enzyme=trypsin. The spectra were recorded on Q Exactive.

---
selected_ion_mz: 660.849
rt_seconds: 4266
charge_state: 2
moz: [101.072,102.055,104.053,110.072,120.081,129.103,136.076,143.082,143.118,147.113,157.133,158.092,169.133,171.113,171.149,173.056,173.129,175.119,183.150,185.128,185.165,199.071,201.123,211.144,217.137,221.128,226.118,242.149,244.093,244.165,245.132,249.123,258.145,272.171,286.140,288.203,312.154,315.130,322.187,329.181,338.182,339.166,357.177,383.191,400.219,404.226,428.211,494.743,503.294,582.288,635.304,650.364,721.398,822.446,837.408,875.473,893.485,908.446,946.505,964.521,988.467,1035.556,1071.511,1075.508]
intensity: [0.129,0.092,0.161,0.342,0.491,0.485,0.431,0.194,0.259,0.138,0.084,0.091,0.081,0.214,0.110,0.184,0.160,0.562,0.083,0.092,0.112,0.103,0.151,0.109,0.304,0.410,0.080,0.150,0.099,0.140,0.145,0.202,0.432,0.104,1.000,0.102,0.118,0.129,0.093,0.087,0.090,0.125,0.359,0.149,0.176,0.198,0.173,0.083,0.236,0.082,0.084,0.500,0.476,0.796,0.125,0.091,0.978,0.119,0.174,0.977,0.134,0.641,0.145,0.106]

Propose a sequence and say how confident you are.
DGLAAATAFVSAAR
Confidence: 0.99

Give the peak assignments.
y1 at 175.119, y4 at 404.226, y5 at 503.294, y6 at 650.364, y7 at 721.398, y8 at 822.446, y9 at 893.485, y10 at 964.521, y11 at 1035.556, b2 at 173.056, b3 at 286.140, b4 at 357.177, b5 at 428.211, y1-NH3 at 158.092, y9-H2O at 875.473, y10-H2O at 946.505, b4-H2O at 339.166, b7-H2O at 582.288, a3 at 258.145, a4 at 329.181, a5 at 400.219, int AA at 143.082, int GL-CO at 143.118, int LA-CO at 157.133, int GL at 171.113, int LA at 185.128, int GLA at 242.149, immonium F at 120.081

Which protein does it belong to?
Tetratricopeptide repeat protein (MXAN_3438, Q1D6T8), residues 1076 to 1089.

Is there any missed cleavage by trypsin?
There are none.

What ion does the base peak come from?
For m/z 286.140, the assignment is b3: the first 3 residues (DGL), charge 1+.